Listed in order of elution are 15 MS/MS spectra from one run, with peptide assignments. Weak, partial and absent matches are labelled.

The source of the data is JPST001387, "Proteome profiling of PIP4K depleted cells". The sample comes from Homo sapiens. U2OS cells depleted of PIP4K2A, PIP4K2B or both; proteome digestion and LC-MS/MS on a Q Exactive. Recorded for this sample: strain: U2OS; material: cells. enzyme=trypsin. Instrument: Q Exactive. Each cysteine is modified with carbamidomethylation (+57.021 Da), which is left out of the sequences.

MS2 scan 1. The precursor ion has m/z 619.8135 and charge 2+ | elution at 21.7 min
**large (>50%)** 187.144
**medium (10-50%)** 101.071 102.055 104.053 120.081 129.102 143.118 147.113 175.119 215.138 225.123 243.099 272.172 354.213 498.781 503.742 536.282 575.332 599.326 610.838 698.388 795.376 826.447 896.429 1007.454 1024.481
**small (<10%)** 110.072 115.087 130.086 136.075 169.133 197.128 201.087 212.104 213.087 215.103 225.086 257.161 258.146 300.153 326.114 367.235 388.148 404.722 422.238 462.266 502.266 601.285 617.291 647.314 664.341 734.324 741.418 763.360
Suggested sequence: TLQTMQNFQK, probability 99%
What each peak is: 147.113 -> y1; 422.238 -> y3; 536.282 -> y4; 664.341 -> y5; 795.376 -> y6; 896.429 -> y7; 1024.481 -> y8; 215.138 -> b2; 129.102 -> y1-H2O; 130.086 -> y1-NH3; 257.161 -> y2-H2O; 258.146 -> y2-NH3; 647.314 -> y5-NH3; 1007.454 -> y8-NH3; 503.742 -> y8-H2O²⁺; 197.128 -> b2-H2O; 187.144 -> a2; 101.071 -> immonium Q; 104.053 -> immonium M; 120.081 -> immonium F

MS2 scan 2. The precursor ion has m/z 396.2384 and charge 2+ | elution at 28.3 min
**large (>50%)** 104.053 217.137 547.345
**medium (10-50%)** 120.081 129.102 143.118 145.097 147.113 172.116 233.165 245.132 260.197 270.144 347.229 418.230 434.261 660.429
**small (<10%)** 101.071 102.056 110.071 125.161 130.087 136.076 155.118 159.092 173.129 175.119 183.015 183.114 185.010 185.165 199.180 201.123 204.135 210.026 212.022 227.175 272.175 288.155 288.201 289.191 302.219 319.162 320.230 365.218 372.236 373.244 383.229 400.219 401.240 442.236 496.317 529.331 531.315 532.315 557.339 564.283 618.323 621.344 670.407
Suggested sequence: MLISSIK, probability 99%
What each peak is: 147.113 -> y1; 260.197 -> y2; 347.229 -> y3; 434.261 -> y4; 547.345 -> y5; 660.429 -> y6; 245.132 -> b2; 129.102 -> y1-H2O; 130.087 -> y1-NH3; 529.331 -> y5-H2O; 217.137 -> a2; 173.129 -> int IS-CO; 183.114 -> int IS-H2O; 199.180 -> int LI-CO; 201.123 -> int IS; 227.175 -> int LI; 270.144 -> int ISS-H2O; 288.155 -> int ISS; 401.240 -> int LISS; 104.053 -> immonium M

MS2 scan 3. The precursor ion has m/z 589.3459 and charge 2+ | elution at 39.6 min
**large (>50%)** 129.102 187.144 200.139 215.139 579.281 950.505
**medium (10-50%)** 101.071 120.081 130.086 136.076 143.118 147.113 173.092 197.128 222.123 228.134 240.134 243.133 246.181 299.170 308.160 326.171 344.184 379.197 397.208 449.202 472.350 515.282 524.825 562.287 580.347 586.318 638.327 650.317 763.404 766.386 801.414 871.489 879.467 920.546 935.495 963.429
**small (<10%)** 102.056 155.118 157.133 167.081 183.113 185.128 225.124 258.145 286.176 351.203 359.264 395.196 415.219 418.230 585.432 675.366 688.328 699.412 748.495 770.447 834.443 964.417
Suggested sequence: EKGDYILIVK, probability 99%
What each peak is: 147.113 -> y1; 246.181 -> y2; 359.264 -> y3; 472.350 -> y4; 585.432 -> y5; 748.495 -> y6; 920.546 -> y8; 524.825 -> y9²⁺; 258.145 -> b2; 129.102 -> y1-H2O; 130.086 -> y1-NH3; 240.134 -> b2-H2O; 688.328 -> b6-H2O; 801.414 -> b7-H2O; 102.056 -> a1; 449.202 -> int GDYI; 136.076 -> immonium Y

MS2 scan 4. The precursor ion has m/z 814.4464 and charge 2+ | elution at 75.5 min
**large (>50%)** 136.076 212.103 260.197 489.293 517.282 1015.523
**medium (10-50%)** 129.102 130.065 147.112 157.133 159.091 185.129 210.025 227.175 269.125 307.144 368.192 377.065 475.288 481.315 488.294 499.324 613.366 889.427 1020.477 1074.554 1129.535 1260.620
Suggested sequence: KGISLNPEQWSQLK, probability 90%
What each peak is: 147.112 -> y1; 260.197 -> y2; 475.288 -> y4; 1015.523 -> y8; 499.324 -> b5; 613.366 -> b6; 129.102 -> y1-H2O; 481.315 -> b5-H2O; 159.091 -> immonium W

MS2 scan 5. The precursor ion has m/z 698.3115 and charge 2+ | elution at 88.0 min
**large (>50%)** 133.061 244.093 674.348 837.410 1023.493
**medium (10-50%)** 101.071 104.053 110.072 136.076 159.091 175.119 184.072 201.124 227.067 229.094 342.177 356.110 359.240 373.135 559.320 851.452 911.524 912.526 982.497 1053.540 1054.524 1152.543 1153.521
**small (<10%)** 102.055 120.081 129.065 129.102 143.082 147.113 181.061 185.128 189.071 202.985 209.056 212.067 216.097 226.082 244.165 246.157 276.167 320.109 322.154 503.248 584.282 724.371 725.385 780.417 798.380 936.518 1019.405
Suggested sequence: DQEWYDAEIAR, probability 99%
What each peak is: 175.119 -> y1; 246.157 -> y2; 359.240 -> y3; 559.320 -> y5; 674.348 -> y6; 837.410 -> y7; 1023.493 -> y8; 1152.543 -> y9; 244.093 -> b2; 373.135 -> b3; 503.248 -> y8-H2O²⁺; 226.082 -> b2-H2O; 227.067 -> b2-NH3; 356.110 -> b3-NH3; 216.097 -> a2; 185.128 -> int IA; 101.071 -> immonium Q; 102.055 -> immonium E; 136.076 -> immonium Y; 159.091 -> immonium W

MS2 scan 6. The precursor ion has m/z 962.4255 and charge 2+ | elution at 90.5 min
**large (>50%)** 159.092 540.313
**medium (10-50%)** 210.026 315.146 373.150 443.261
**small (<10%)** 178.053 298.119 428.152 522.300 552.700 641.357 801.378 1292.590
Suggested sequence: DAWQMTEEEYTPPAGAK, probability 90%
What each peak is: 443.261 -> y5; 540.313 -> y6; 641.357 -> y7; 1292.590 -> y12; 373.150 -> b3; 315.146 -> int WQ; 159.092 -> immonium W

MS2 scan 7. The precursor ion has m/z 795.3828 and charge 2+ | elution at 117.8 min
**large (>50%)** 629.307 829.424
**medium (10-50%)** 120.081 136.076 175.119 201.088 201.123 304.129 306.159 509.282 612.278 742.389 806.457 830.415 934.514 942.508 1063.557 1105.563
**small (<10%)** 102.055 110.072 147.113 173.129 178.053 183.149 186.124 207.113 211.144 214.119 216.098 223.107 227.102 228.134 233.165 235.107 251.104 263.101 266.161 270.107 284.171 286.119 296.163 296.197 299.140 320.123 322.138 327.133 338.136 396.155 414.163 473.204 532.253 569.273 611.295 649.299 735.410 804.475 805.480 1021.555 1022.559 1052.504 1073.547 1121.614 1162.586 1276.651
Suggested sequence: FSSYYLSLPPEMR, probability 90%
What each peak is: 175.119 -> y1; 306.159 -> y2; 532.253 -> y4; 629.307 -> y5; 742.389 -> y6; 829.424 -> y7; 942.508 -> y8; 1105.563 -> y9; 235.107 -> b2; 322.138 -> b3; 611.295 -> y5-H2O; 612.278 -> y5-NH3; 304.129 -> b3-H2O; 207.113 -> a2; 173.129 -> int LS-CO; 183.149 -> int LP-CO; 201.123 -> int LS; 211.144 -> int LP; 223.107 -> int SY-CO; 227.102 -> int PE; 251.104 -> int SY; 299.140 -> int YY-CO; 320.123 -> int SSY-H2O; 327.133 -> int YY; 338.136 -> int SSY; 396.155 -> int SYY-H2O; 414.163 -> int SYY; 102.055 -> immonium E; 120.081 -> immonium F; 136.076 -> immonium Y

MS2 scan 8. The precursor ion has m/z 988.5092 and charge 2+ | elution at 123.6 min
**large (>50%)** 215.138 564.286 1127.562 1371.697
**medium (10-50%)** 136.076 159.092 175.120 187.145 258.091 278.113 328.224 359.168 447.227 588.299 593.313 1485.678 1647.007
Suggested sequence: TLLYNPFPPTNESDVIR, probability 90%
What each peak is: 175.120 -> y1; 1127.562 -> y10; 564.286 -> y10²⁺; 1371.697 -> y12; 215.138 -> b2; 328.224 -> b3; 588.299 -> b5-NH3; 187.145 -> a2; 278.113 -> int YN; 136.076 -> immonium Y

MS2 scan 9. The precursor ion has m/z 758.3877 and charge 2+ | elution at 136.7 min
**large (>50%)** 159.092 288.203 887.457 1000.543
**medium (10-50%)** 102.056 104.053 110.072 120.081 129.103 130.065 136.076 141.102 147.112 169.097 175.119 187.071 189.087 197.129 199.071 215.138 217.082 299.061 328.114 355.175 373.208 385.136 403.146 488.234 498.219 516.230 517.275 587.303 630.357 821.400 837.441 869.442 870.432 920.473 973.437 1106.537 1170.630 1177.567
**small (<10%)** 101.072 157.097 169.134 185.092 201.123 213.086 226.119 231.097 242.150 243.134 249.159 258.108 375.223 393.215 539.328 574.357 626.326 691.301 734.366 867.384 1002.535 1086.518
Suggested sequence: DTEGLIQEINDLR, probability 99%
What each peak is: 175.119 -> y1; 288.203 -> y2; 517.275 -> y4; 630.357 -> y5; 887.457 -> y7; 1000.543 -> y8; 217.082 -> b2; 403.146 -> b4; 516.230 -> b5; 869.442 -> y7-H2O; 870.432 -> y7-NH3; 199.071 -> b2-H2O; 328.114 -> b3-H2O; 385.136 -> b4-H2O; 498.219 -> b5-H2O; 189.087 -> a2; 488.234 -> a5; 187.071 -> int EG; 213.086 -> int TE-H2O; 215.138 -> int EI-CO; 231.097 -> int TE; 242.150 -> int IQ; 243.134 -> int EI; 258.108 -> int QE; 101.072 -> immonium Q; 102.056 -> immonium E

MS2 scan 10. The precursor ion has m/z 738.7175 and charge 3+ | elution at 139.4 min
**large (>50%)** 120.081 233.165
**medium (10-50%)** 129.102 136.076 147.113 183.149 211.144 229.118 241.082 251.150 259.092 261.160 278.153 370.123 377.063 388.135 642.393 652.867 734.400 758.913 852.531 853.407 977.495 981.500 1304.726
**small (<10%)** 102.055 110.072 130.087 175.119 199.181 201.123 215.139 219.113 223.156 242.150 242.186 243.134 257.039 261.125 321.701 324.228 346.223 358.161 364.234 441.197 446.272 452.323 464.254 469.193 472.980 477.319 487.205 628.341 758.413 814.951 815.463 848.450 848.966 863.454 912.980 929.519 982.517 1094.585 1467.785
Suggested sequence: FLEEEVYPLLKPYESVMK, probability 99%
What each peak is: 147.113 -> y1; 278.153 -> y2; 464.254 -> y4; 853.407 -> y7; 981.500 -> y8; 1094.585 -> y9; 1304.726 -> y11; 652.867 -> y11²⁺; 1467.785 -> y12; 734.400 -> y12²⁺; 848.450 -> y14²⁺; 912.980 -> y15²⁺; 977.495 -> y16²⁺; 261.160 -> b2; 129.102 -> y1-H2O; 130.087 -> y1-NH3; 261.125 -> y2-NH3; 233.165 -> a2; 183.149 -> int PL-CO; 201.123 -> int EV-CO; 211.144 -> int PL; 215.139 -> int LE-CO; 229.118 -> int EV; 241.082 -> int EE-H2O; 242.186 -> int LK; 243.134 -> int LE; 259.092 -> int EE; 324.228 -> int PLL; 358.161 -> int EEV; 370.123 -> int EEE-H2O; 388.135 -> int EEE; 452.323 -> int PLLK; 487.205 -> int EEEV; 102.055 -> immonium E; 120.081 -> immonium F; 136.076 -> immonium Y
Further peaks fit a co-eluting peptide: HLILPEKYPPPTELLDLQPLPVSALR, charge 4, m/z 738.18; its peaks: 175.119 -> y1; 251.150 -> b2; 364.234 -> b3; 446.272 -> y4; 477.319 -> b4; 642.393 -> y6; 852.531 -> y8

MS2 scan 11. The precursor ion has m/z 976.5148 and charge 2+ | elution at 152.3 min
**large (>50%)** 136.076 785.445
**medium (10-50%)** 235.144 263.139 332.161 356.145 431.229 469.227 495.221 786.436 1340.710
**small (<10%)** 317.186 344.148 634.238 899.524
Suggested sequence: YVYSVLDDVIPEEILGK, probability 60%
What each peak is: 785.445 -> y7; 1340.710 -> y12; 263.139 -> b2; 495.221 -> b4-H2O; 235.144 -> a2; 344.148 -> int LDD; 356.145 -> int PEE; 469.227 -> int IPEE; 136.076 -> immonium Y

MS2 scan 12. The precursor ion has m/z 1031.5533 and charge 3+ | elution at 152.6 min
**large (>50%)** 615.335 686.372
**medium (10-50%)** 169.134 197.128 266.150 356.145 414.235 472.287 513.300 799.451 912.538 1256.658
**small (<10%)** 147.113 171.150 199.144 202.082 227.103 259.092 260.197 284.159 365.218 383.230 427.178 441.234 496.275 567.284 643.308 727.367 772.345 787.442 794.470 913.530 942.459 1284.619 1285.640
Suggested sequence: VVSNLPAITMEEVAPVSVSDAALLAPEEIK, probability 90%
What each peak is: 147.113 -> y1; 260.197 -> y2; 615.335 -> y5; 686.372 -> y6; 799.451 -> y7; 912.538 -> y8; 1256.658 -> y12; 199.144 -> b2; 513.300 -> b5; 794.470 -> b8; 496.275 -> b5-NH3; 171.150 -> a2; 169.134 -> int PV-CO; 197.128 -> int PV; 202.082 -> int SN; 227.103 -> int PE; 259.092 -> int EE; 266.150 -> int PVS-H2O; 284.159 -> int PVS; 356.145 -> int PEE; 383.230 -> int PAIT; 414.235 -> int VSNL; 427.178 -> int APEE; 643.308 -> int PAITME

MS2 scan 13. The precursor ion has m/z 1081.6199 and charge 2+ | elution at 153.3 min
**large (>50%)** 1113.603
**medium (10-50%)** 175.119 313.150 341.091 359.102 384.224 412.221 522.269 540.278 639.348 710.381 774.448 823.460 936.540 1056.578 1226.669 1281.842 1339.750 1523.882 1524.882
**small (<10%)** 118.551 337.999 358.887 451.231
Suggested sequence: PTGGVGAVALLIGPNAPLIFER, probability 90%
What each peak is: 175.119 -> y1; 451.231 -> y3; 774.448 -> y6; 1056.578 -> y9; 1113.603 -> y10; 1226.669 -> y11; 1339.750 -> y12; 1523.882 -> y14; 313.150 -> b4; 412.221 -> b5; 540.278 -> b7; 639.348 -> b8; 710.381 -> b9; 823.460 -> b10; 936.540 -> b11; 522.269 -> b7-H2O; 384.224 -> a5; 1524.882 -> y14 M+1

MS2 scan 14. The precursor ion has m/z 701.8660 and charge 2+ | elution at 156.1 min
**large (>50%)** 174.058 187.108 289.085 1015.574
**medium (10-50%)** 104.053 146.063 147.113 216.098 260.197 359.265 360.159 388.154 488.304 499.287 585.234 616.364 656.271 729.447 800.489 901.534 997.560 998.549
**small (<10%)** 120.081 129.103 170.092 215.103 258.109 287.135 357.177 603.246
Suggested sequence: [Acetyl]-MADDKDSLPKLK, probability 90%
What each peak is: 147.113 -> y1; 260.197 -> y2; 800.489 -> y7; 174.058 -> b1; 603.246 -> b5; 129.103 -> y1-H2O; 585.234 -> b5-H2O; 146.063 -> a1; 104.053 -> immonium M

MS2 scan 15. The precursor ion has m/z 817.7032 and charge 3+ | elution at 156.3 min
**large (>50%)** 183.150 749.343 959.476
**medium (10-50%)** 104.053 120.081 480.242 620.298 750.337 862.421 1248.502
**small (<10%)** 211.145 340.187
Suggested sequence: EGPPAHKLEM[Oxidation]PRQPDCQECR, probability 60%
What each peak is: 1248.502 -> y9; 959.476 -> b9; 480.242 -> b9²⁺; 104.053 -> immonium M